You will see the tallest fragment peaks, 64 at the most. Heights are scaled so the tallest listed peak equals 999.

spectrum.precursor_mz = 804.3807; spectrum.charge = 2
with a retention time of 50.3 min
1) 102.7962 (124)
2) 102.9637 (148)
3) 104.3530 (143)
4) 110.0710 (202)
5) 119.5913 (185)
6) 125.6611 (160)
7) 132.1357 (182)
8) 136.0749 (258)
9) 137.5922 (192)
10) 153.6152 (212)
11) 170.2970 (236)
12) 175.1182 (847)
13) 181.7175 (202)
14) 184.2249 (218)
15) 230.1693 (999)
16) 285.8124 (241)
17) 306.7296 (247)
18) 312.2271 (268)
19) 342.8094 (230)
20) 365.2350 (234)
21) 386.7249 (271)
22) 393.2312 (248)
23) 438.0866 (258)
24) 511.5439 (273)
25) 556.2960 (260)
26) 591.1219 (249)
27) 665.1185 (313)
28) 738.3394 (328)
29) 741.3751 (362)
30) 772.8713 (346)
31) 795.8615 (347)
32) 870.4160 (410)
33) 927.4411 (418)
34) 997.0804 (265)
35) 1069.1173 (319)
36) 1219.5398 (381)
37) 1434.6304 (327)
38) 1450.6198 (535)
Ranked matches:
* [TMT6plex]-YYNAEGYEVDR (confidence 99%)
PTMs: a TMT 6/10/11-plex tag on the N-terminus; Elemental formula: C69[13C]4H103N16[15N]O24; Error: +0.1 ppm; Intensity explained: 45%; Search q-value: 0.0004; Source protein: ATP-binding cassette sub-family B member 6 (ABCB6, A0ABI7ZZ89); Taxon: Felis catus; Order taken from the database: N3-A4, Y7-E8, V9-D10
Peak identities: 230.17: intact tag | 175.12: y1+ | 927.44: b6+ | 870.42: b5+ | 1219.54: b8+ | 741.38: b4+ | 795.86: precursor-NH3++ | 738.34: y6+ | 556.30: b2+ | 136.07: Imm-Y | 393.23: b1+ | 365.24: a1+

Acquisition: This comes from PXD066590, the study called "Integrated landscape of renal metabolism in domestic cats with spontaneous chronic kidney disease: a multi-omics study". Sample: Felis catus. Conditions of this sample: material: kidney cortex. Enzymatic digestion was performed using trypsin. The measurements were made on Orbitrap Fusion Lumos.